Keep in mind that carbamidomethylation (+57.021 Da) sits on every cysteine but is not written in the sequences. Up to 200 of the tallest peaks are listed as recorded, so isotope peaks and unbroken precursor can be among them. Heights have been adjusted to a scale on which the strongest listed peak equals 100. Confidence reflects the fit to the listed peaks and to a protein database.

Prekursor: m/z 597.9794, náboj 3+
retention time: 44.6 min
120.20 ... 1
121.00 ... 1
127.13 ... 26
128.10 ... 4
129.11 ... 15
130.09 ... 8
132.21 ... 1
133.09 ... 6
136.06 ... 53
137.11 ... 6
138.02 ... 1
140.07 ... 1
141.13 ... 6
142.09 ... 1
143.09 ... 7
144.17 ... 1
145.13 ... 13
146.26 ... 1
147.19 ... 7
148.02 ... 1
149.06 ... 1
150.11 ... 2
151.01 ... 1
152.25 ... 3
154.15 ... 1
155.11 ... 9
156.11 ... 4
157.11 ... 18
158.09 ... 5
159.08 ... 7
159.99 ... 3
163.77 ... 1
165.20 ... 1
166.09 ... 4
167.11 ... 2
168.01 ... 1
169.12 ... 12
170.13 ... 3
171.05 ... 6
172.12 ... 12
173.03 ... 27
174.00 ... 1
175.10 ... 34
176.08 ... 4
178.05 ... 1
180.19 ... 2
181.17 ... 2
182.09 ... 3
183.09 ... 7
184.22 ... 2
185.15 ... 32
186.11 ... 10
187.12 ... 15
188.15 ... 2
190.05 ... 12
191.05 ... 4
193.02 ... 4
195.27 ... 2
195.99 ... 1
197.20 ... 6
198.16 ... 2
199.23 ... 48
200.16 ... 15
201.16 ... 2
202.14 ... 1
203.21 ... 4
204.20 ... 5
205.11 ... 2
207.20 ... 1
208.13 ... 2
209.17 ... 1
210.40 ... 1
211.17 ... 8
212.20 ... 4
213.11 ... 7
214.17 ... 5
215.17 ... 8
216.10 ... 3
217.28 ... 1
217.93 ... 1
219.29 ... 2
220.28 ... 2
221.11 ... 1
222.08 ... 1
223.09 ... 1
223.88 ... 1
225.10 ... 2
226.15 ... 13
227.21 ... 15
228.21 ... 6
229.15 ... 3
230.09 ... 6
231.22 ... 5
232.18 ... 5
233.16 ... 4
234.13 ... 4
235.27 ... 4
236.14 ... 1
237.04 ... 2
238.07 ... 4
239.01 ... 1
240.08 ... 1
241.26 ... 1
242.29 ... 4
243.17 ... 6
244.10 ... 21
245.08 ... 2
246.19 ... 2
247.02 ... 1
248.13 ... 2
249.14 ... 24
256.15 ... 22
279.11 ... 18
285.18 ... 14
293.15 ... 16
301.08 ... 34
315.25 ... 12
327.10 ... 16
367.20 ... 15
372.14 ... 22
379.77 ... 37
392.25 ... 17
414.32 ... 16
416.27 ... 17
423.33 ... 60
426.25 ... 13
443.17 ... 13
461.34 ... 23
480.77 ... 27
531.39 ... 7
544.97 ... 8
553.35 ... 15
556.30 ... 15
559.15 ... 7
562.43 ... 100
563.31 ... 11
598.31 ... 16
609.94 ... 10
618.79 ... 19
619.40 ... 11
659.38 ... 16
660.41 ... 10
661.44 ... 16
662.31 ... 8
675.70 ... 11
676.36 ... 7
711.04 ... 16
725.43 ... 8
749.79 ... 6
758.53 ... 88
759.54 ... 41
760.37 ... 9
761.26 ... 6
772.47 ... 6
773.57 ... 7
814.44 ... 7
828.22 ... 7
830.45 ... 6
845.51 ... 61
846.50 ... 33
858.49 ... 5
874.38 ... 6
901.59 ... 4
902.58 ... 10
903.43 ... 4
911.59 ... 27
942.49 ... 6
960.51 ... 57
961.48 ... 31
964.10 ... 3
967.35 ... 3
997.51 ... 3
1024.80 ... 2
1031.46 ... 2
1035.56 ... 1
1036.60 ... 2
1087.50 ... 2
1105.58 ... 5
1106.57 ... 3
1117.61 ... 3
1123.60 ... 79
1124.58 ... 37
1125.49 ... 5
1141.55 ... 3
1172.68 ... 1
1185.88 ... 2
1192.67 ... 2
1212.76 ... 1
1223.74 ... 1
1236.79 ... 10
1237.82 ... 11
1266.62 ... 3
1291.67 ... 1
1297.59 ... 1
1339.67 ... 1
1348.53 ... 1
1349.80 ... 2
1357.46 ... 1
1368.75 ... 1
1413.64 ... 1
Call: GDQAALIYDSPVTGTKR
How sure: 99%
Mods: none
Backbone bonds with an ion: 12 of 16
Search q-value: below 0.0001
Source protein: AMP-dependent synthetase and ligase (MSMEI_5255, I7FS83)
Protein positions: 67-83
Species: Mycolicibacterium smegmatis
Precursor neutral mass: 1790.916 Da
Assigned peaks: y5 or y10²⁺ = 562.43, y7 = 758.53, y10 = 1123.60, y8 = 845.51, y8²⁺ = 423.33, y9 = 960.51, immonium Y = 136.06, y7 isotope = 759.54, y7²⁺ = 379.77, y10 isotope = 1124.58, b3 = 301.08, y1 = 175.10, y8 isotope = 846.50, y9 isotope = 961.48, y9²⁺ = 480.77, b2 = 173.03, y4 = 461.34, b4 = 372.14, y11²⁺ = 618.79, y1-H2O = 157.11, y8-H2O²⁺ = 414.32, y6 = 661.44, y13²⁺ = 711.04, b6 = 556.30, y10-H2O²⁺ = 553.35, y2-H2O = 285.18, b5 = 443.17, b5-NH3 = 426.25, a2 = 145.13, y12²⁺ = 675.70, y11 = 1236.79, y11-H2O²⁺ = 609.94, b2-H2O = 155.11, y6 isotope = 662.31, b8-H2O = 814.44, y9-H2O = 942.49, y10-H2O = 1105.58

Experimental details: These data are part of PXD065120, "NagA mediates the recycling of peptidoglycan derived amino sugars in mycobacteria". The sample under study is from Mycolicibacterium smegmatis. Experimental condition: material: whole cells; medium: Middlebrook 7H9; time: mid-exponential phase (OD600 0.8); genotype: wild type. Protease: trypsin. Instrument of acquisition: Orbitrap Fusion. Fragment m/z values are accurate only to about 0.5.